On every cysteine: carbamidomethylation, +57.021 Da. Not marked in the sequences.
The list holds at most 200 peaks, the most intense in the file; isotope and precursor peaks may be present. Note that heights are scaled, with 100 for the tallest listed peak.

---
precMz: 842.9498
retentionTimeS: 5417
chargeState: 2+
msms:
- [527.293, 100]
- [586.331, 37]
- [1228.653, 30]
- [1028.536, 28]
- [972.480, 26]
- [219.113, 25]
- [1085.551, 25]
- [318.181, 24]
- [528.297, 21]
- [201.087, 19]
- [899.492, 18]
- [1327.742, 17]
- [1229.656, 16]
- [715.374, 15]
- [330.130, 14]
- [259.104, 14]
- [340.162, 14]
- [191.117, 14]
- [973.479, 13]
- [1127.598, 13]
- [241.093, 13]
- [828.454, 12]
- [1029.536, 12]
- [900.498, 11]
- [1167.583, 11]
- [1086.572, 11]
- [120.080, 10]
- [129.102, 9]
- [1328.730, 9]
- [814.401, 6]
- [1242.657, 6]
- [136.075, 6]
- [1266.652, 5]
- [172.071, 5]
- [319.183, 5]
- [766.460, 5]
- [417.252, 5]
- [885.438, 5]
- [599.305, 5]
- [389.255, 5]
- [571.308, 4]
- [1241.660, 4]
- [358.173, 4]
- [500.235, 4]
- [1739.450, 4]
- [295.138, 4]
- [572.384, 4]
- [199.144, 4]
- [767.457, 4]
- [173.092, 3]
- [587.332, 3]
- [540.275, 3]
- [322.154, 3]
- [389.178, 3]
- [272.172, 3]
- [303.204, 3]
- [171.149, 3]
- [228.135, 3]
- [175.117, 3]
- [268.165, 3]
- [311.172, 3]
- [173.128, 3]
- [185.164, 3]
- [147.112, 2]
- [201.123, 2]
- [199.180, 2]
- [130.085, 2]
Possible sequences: {"GNSVVTVEALEPVNRT": "high"}
Modifications: none
Elemental formula: C71H121N21O26
Precursor mass error: +3.5 ppm
Bonds covered: 10 of 15
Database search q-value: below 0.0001
Measured neutral mass: 1683.885 Da
Fragment annotation:
* 586.331 = y(5)
* 715.374 = y(6)
* 828.454 = y(7)
* 899.492 = y(8)
* 1028.536 = y(9)
* 1127.598 = y(10)
* 1228.653 = y(11)
* 172.071 = b(2)
* 259.104 = b(3)
* 358.173 = b(4)
* 241.093 = b(3)-H2O
* 340.162 = b(4)-H2O
* 540.275 = b(6)-H2O
* 311.172 = int(PVN)
* 587.332 = y(5) iso1
* 900.498 = y(8) iso1
* 1029.536 = y(9) iso1
* 1229.656 = y(11) iso1
Probable second peptide in the scan: AEELGVLSAATDPGTPR, charge 2, m/z 842.43; its peaks: y(1) 175.117, b(2) 201.087, y(2) 272.172, b(3) 330.130, b(5) 500.235, y(5) 527.293, b(6) 599.305, y(8) 814.401, y(9) 885.438, y(10) 972.480

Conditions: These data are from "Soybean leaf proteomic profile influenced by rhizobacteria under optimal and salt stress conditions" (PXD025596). organism=Glycine max. The protease here was trypsin. The instrument in this experiment was Q Exactive HF.